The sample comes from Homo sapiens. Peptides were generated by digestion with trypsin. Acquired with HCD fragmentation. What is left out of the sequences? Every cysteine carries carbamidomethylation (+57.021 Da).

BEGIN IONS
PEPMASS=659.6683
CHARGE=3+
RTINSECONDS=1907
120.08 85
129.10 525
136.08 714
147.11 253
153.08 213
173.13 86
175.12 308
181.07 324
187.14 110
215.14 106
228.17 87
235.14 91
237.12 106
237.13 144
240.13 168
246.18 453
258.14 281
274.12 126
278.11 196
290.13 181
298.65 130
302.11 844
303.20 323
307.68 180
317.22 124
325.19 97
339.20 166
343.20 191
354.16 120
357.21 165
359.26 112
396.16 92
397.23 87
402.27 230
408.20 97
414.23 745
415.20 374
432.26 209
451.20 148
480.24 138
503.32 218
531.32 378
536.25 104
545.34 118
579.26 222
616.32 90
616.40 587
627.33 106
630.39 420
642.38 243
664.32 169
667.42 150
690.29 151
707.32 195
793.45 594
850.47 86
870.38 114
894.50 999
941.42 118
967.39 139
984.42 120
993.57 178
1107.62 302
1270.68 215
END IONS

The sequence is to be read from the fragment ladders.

The precursor sits at m/z 659.6683 with charge 3+, so the neutral mass is 1975.983 Da.

Beginning at water plus a proton (19.018), read the y ions from the C-terminus:
y1 175.12: +156.10 = R
y3 432.26: +257.14 = tentatively E + K, or R + T, order unknown
y4 531.32: +99.06 = V
y5 630.39: +99.07 = V
y6 793.45: +163.06 = Y
y7 894.50: +101.05 = T
y8 993.57: +99.07 = V
y9 1107.62: +114.05 = N
y10 1270.68: +163.06 = Y
Taking the last y ion from MH+ leaves 706.31 = unidentified residues

b-ion series, N-terminus onward, starting at 1.007 (a proton):
b1 181.07: +180.06 = H with the terminal +43.01
b? 451.20: +270.13 = tentatively N + R, order unknown
b? 579.26: +128.06 = Q
b? 707.32: +128.06 = Q
b? 870.38: +163.06 = Y
b? 984.42: +114.04 = N

These singly charged ions give only part of the sequence: (carb)-H<270.13>QQYNVTYVV<257.14>R.

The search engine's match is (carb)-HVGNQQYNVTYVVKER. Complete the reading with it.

270.13 Da is VGN, whose residues add up to 270.133.
257.14 Da is KE, whose residues add up to 257.138.
The peptide's calculated mass is 1975.986 Da.

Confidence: 0.99
Peak assignments:
136.08 Y immonium
153.08 a1
175.12 y1
181.07 b1
228.17 int. VK
240.13 int. KE-H2O
258.14 int. KE
278.11 int. YN
290.13 b5++
339.20 int. VKE-H2O
354.16 b6++
357.21 int. VKE
397.23 y6++
432.26 y3
451.20 b4
531.32 y4
579.26 b5
627.33 y10-NH3++
630.39 y5
690.29 b6-NH3
707.32 b6
793.45 y6
870.38 b7
894.50 y7
967.39 b8-NH3
984.42 b8
993.57 y8
1107.62 y9
1270.68 y10